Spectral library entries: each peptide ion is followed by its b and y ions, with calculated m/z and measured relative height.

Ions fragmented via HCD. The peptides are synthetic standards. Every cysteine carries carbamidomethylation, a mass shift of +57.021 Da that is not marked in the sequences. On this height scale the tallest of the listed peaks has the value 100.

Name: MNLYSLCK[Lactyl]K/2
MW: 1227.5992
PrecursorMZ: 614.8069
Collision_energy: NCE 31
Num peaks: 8
147.113 27 y1
246.091 100 b2
347.229 27 y2
359.175 36 b3
609.270 1 b5
870.439 8 y6
882.385 1 b7
1082.501 2 b8

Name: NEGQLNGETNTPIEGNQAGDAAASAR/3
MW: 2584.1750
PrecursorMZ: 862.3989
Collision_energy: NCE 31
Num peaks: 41
175.119 17 y1
244.093 39 b2
246.156 10 y2
301.114 17 b3
333.188 24 y3
404.225 26 y4
429.173 31 b4
459.225 4 y10++
475.262 22 y5
516.247 2 y11++
542.257 20 b5
544.758 2 y12++
546.299 52 y6
609.279 4 y13++
656.300 9 b6
661.326 18 y7
665.821 1 y14++
713.321 7 b7
714.347 37 y15++
718.348 100 y8
764.871 4 y16++
789.385 92 y9
842.364 7 b8
872.416 1 y18++
917.444 18 y10
943.412 4 b9
965.448 1 y20++
1031.486 11 y11
1057.454 6 b10
1088.508 37 y12
1158.502 13 b11
1217.551 23 y13
1255.555 3 b12
1330.635 4 y14
1368.639 3 b13
1427.687 13 y15
1497.682 1 b14
1528.735 1 y16
1554.703 1 b15
1642.778 1 y17
1668.746 1 b16

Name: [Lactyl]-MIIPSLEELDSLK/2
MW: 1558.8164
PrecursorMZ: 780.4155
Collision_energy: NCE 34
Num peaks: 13
147.113 12 y1
204.069 14 b1
260.197 5 y2
317.153 71 b2
347.229 6 y3
462.256 13 y4
565.801 14 y10++
575.340 12 y5
704.383 11 y6
833.425 10 y7
946.509 13 y8
1033.541 22 y9
1130.594 100 y10